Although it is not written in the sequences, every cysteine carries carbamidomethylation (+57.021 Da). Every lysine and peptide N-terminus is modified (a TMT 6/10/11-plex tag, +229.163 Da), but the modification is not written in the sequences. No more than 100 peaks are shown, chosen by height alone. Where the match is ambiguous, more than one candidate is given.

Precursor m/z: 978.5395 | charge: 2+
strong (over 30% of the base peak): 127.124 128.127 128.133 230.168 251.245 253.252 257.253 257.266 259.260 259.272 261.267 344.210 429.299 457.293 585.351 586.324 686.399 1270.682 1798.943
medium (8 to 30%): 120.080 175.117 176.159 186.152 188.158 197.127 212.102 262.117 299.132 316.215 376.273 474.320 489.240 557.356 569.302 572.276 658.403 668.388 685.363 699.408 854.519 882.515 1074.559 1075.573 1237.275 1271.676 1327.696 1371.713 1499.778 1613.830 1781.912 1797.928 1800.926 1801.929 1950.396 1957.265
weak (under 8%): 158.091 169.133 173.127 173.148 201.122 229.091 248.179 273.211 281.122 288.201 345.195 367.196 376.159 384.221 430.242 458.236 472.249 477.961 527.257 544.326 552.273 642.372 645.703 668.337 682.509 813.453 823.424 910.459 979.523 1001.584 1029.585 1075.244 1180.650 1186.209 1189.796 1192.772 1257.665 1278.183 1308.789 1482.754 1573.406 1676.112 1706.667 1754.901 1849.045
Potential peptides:
#1 NLQTPVFNNLPNSIR: confident
Molecular formula: C84[13C]4H143N24[15N]O25
Calculated mass: 1955.0791 Da
Error: -7.5 ppm
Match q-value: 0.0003
Source protein: Protocadherin Fat 4 (MGAL_10B068602, A0A8B6FW24)
Protein positions: 788-802
Organism: Mytilus galloprovincialis
Precursor neutral mass: 1955.064 Da
Peak labels:
120.08,F immonium
127.12,reporter
128.13,reporter
128.13,reporter
158.09,y1-NH3
175.12,y1
230.17,tag ion
281.12,PNS-H2O internal
288.20,y2
299.13,PNS internal
316.22,a1
344.21,b1
376.16,FNN internal
429.30,a2
457.29,b2
458.24,PVFN internal
472.25,y4-NH3
489.24,FNNL internal
557.36,a3
569.30,y5-NH3
572.28,PVFNN internal
585.35,b3
586.32,y5
658.40,a4
668.39,b4-H2O
685.36,PVFNNL internal
686.40,b4
699.41,y6
813.45,y7
854.52,a6
882.52,b6
910.46,y8-NH3
1001.58,a7
1029.59,b7
1074.56,y9
1257.67,b9
1270.68,y11
1271.68,y11 13C
1371.71,y12
1482.75,y13-NH3
1499.78,y13

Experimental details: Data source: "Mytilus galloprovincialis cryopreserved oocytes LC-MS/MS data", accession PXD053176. Source organism: Mytilus galloprovincialis. Experimental condition: material: oocytes; multiplexed conditions: seawater control, DMSO 1.5 M, ethylene glycol 1.5 M, each cryoprotectant with flash freezing or monitored slow freezing; fraction: 7. Proteins were proteolysed with trypsin. MS instrument: LTQ Orbitrap Elite.